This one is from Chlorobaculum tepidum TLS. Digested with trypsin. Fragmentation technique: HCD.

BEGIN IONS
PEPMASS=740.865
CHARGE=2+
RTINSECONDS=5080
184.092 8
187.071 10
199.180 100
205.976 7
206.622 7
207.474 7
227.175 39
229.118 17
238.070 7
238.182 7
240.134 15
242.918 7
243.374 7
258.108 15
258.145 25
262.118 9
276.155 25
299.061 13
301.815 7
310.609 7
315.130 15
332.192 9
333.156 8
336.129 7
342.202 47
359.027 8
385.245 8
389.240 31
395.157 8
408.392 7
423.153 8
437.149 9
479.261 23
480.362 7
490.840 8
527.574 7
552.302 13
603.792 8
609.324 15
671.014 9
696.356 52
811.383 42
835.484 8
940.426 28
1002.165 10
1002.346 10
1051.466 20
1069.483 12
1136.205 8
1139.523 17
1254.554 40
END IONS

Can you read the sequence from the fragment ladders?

The precursor's neutral mass is 1479.715 Da, given m/z 740.865 and charge 2+.

Here is the y series, read from the C-terminus and starting from water plus a proton (19.018):
y2 276.155: +257.137 = maybe E + K, or R + T; order not shown
y3 389.240: +113.085 = L/I
y4 552.302: +163.062 = Y
y5 609.324: +57.022 = G
y6 696.356: +87.032 = S
y7 811.383: +115.027 = a mass that would fit D
y8 940.426: +129.043 = E
y10 1139.523: +199.097 = maybe A + Q; order not shown
y11 1254.554: +115.031 = D
From: last y ion; to: whole peptide (MH+); difference: 226.17 = a mass that would fit L/I + L/I

Series: b; read from: N-terminus; start: a proton (1.007):
b2 227.175: +226.168 = a mass that would fit L/I + L/I
b3 342.202: +115.027 = D

The steps fix (226.168 Da)D(199.097 Da)E(115.027 Da)SGYL(257.137 Da), where a mass stands for residues that they leave open. Any L could be I.

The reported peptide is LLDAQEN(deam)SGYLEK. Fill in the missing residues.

- LL: calculated 226.168, observed 226.168
- AQ: calculated 199.096, observed 199.097
- N(deam): calculated 115.027, observed 115.027
- EK: calculated 257.138, observed 257.137
Its calculated mass is 1479.709 Da, and the precursor gives 1479.715.

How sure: very high
Explained peaks: internal DA (187.071); a2 (199.180); b2 (227.175); internal LD (229.118); internal QE (258.108); y2-H2O (258.145); y2 (276.155); internal DAQ (315.130); b3 (342.202); y3 (389.240); internal N(deam)SGY (423.153); y4 (552.302); y5 (609.324); y6 (696.356); y7 (811.383); y8 (940.426); y9-NH3 (1051.466); y10 (1139.523); y11 (1254.554)